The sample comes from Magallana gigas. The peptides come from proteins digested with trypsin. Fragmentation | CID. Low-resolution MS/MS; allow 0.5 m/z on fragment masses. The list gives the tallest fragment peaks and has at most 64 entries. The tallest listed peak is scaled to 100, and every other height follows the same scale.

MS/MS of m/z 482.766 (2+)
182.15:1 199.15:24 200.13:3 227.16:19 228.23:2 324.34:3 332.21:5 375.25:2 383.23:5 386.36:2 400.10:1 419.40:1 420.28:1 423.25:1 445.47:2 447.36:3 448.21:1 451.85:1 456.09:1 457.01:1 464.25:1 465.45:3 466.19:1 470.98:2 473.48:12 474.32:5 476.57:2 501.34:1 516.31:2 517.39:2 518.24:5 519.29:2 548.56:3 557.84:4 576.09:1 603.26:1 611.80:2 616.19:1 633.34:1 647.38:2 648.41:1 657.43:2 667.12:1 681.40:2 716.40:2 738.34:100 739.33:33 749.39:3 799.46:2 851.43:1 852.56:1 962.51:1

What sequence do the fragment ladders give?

The precursor ion at m/z 482.766 carries charge 2+, so its neutral mass is 963.517 Da.

y series, C-terminal end first, starting from the mass of water plus a proton (19.018):
y? 332.21: +313.19 = a gap (residues unknown)
y? 518.24: +186.03 = W
y? 681.40: +163.16 = Y
y? 738.34: +56.94 = G
Mass difference, last y ion to MH+: 226.18 = a gap that could be E + P, or L/I + L/I

b series read N-terminus first; origin at a proton (1.007):
b2 227.16: +226.15 = a gap that could be E + P, or L/I + L/I
b4 447.36: +220.20 = a gap that could be G + Y

Together the steps give <gap 226.15>GYW<gap 313.19>, with each open stretch written as its mass.

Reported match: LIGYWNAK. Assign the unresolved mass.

The gap of 226.15 is LI, calculated 226.168.
The gap of 313.19 is NAK, calculated 313.175.
Calculated mass 963.518 Da; observed 963.517 Da.

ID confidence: 0.99
Peak assignments: 738.34 is y6, 739.33 is y6 M+1, 199.15 is a2, 227.16 is b2, 473.48 is p-H2O 2+, 518.24 is y4, 332.21 is y3, 447.36 is b4, 681.40 is y5, 519.29 is y4 M+1